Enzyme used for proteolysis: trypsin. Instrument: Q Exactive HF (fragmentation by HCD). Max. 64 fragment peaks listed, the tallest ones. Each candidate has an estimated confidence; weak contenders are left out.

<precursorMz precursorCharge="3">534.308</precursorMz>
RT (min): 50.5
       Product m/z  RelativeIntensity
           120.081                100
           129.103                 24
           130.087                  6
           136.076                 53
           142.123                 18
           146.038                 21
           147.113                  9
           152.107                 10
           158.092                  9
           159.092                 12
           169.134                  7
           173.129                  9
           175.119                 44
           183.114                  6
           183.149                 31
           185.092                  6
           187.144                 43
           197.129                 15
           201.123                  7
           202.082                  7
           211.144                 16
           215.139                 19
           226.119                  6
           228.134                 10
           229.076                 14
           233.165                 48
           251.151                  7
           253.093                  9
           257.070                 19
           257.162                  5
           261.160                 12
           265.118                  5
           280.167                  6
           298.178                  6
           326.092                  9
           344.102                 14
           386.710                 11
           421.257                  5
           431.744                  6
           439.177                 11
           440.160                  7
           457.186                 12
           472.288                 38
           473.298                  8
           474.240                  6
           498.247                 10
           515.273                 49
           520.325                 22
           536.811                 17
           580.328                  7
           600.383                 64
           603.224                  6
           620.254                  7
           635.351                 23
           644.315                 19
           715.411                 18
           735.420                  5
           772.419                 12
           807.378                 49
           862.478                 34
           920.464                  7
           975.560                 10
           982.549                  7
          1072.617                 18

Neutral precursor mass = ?
From (m/z − 1.00728) × 3 we get 1599.902 Da.

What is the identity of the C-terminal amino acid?
R (arginine).

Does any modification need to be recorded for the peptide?
None.

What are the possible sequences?
LTLNSPIFDKPLSR
ID confidence: high

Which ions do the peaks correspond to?
120.081: immonium F; 158.092: y(1)-NH3; 173.129: internal LS-CO; 175.119: y(1); 183.114: internal LS-H2O; 183.149: internal PI-CO; 185.092: internal SP; 187.144: a(2); 197.129: b(2)-H2O; 201.123: internal LS; 202.082: internal NS; 211.144: internal PI; 215.139: b(2); 228.134: y(4)-NH3^2; 233.165: internal IF-CO; 261.160: internal IF; 280.167: internal SPI-H2O; 298.178: internal SPI; 431.744: y(7)^2; 472.288: y(4); 536.811: y(9)^2; 580.328: y(10)^2; 600.383: y(5); 715.411: y(6); 862.478: y(7); 975.560: y(8); 1072.617: y(9)

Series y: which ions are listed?
y1, y4, y5, y6, y7, y8, y9 and y10.

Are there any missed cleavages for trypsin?
None.

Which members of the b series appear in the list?
b2.

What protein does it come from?
Cyclin-dependent kinase 16 (CDK16, Q00536), residues 134 to 147.